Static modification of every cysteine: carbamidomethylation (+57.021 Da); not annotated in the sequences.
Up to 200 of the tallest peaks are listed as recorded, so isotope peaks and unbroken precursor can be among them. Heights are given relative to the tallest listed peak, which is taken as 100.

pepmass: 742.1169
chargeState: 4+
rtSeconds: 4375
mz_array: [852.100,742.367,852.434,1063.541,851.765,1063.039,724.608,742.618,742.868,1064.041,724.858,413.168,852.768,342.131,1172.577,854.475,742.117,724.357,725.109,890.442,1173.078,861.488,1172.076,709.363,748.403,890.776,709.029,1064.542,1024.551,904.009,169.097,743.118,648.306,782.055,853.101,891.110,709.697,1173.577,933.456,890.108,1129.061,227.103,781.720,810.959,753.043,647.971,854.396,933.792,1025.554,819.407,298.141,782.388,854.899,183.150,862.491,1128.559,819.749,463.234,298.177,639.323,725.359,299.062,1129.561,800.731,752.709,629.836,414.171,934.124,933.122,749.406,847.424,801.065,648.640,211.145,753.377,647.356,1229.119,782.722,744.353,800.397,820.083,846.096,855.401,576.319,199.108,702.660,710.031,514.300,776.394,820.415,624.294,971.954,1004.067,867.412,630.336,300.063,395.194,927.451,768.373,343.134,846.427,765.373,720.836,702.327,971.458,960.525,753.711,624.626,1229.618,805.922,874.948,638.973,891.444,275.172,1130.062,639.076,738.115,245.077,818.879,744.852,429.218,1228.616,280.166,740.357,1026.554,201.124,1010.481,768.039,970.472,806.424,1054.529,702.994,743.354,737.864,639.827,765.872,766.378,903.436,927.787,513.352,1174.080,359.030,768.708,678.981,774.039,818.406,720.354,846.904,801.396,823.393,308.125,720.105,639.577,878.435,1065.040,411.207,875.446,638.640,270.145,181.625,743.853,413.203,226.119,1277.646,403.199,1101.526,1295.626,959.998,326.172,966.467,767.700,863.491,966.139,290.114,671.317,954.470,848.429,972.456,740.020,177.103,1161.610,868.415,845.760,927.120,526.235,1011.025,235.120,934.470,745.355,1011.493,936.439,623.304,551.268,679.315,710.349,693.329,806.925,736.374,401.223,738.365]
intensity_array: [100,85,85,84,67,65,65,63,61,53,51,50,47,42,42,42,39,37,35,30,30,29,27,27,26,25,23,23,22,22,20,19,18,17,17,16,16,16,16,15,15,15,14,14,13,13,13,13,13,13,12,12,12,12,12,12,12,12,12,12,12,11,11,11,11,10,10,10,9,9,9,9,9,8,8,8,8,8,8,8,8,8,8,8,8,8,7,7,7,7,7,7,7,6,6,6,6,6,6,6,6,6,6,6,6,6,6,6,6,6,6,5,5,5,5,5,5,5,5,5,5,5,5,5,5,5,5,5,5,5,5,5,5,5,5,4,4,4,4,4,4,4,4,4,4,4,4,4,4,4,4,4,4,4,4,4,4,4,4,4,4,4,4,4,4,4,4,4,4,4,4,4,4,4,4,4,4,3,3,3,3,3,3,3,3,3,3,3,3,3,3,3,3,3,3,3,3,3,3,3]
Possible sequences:
#1 APEDPLSMPCTRPPSAPHYLTAIGMGAK [99%]
Intensity explained: 78% | Bonds covered: 19 of 27 | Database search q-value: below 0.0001
Matched peaks: y_24^3 isotope (852.100), prec^4 isotope (742.367), y_24^3 2nd isotope (852.434), y_20^2 isotope (1063.541), y_24^3 (851.765), y_20^2 (1063.039), y_27^4 isotope (724.608), prec^4 2nd isotope (742.618), prec^4 3rd isotope (742.868), y_20^2 2nd isotope (1064.041), y_27^4 2nd isotope (724.858), b_4 (413.168), y_24^3 3rd isotope (852.768), int. PED (342.131), y_22^2 isotope (1172.577), prec^4 (742.117), y_27^4 (724.357), y_27^4 3rd isotope (725.109), y_25^3 isotope (890.442), y_22^2 2nd isotope (1173.078), y_9 (861.488), y_22^2 (1172.076), y_20^3 isotope (709.363), y_8 (748.403), y_25^3 2nd isotope (890.776), y_20^3 (709.029), y_20^2 3rd isotope (1064.542), y_10 (1024.551), b_2 (169.097), b_18^3 isotope (648.306), y_22^3 isotope (782.055), y_25^3 3rd isotope (891.110), y_20^3 2nd isotope (709.697), y_22^2 3rd isotope (1173.577), y_26^3 isotope (933.456), y_25^3 (890.108), y_21^2 isotope (1129.061), int. PE (227.103), y_22^3 (781.720), y_21^3 isotope (753.043), b_18^3 (647.971), b_16^2 (854.396), y_26^3 2nd isotope (933.792), y_10 isotope (1025.554), y_23^3 (819.407), b_3 (298.141), y_22^3 2nd isotope (782.388), b_16^2 isotope (854.899), int. PL-CO (183.150), y_9 isotope (862.491), y_21^2 (1128.559), y_5 (463.234), int. PLS (298.177), y_21^2 2nd isotope (1129.561), y_21^3 (752.709), y_12^2 (629.836), b_4 isotope (414.171), y_26^3 3rd isotope (934.124), y_26^3 (933.122), y_8 isotope (749.406), b_18^3 2nd isotope (648.640), int. PL (211.145), y_21^3 2nd isotope (753.377), y_7 (647.356), y_23^2 isotope (1229.119), y_22^3 3rd isotope (782.722), b_16^2 2nd isotope (855.401), y_6 (576.319), int. PE-CO (199.108), b_19^3 isotope (702.660), y_20^3 3rd isotope (710.031), b_18^2 isotope (971.954), y_12^2 isotope (630.336), int. PED isotope (343.134), b_19^3 (702.327), b_18^2 (971.458), y_21^3 3rd isotope (753.711), y_23^2 2nd isotope (1229.618), y_16^2 (805.922), y_3 (275.172), y_21^2 3rd isotope (1130.062), prec-NH3^4 isotope (738.115), int. ED (245.077), b_15^2 (818.879), int. PLSM (429.218), y_23^2 (1228.616), int. PLS-H2O (280.166), b_20^3 isotope (740.357), y_10 2nd isotope (1026.554), y_2-NH3 (201.124), y_16^2 isotope (806.424), y_20-NH3^2 (1054.529), b_19^3 2nd isotope (702.994), prec-NH3^4 (737.864), a_3 (270.145), int. DPLS (413.203), int. DPL (326.172), y_9 2nd isotope (863.491), b_18^2 2nd isotope (972.456), b_20^3 (740.020), y_11 (1161.610), int. PH (235.120), b_6 (623.304), y_16^2 2nd isotope (806.925), prec-NH3^4 2nd isotope (738.365)

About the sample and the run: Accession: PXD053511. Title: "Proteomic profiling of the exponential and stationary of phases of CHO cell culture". Organism of origin: Cricetulus griseus. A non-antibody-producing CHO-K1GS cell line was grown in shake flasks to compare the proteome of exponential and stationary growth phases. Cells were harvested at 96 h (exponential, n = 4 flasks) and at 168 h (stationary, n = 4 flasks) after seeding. The sample: strain: CHO-K1GS (non-antibody producing); material: cell pellet; medium: CD FortiCHO with 4 mM L-glutamine; treatment: cycloheximide before harvest; dose: 100 µg/ml for 5 min; time: 96 h (exponential phase). The enzyme used for digestion was trypsin. The measurements used Orbitrap Eclipse as the mass spectrometer and HCD for fragmentation.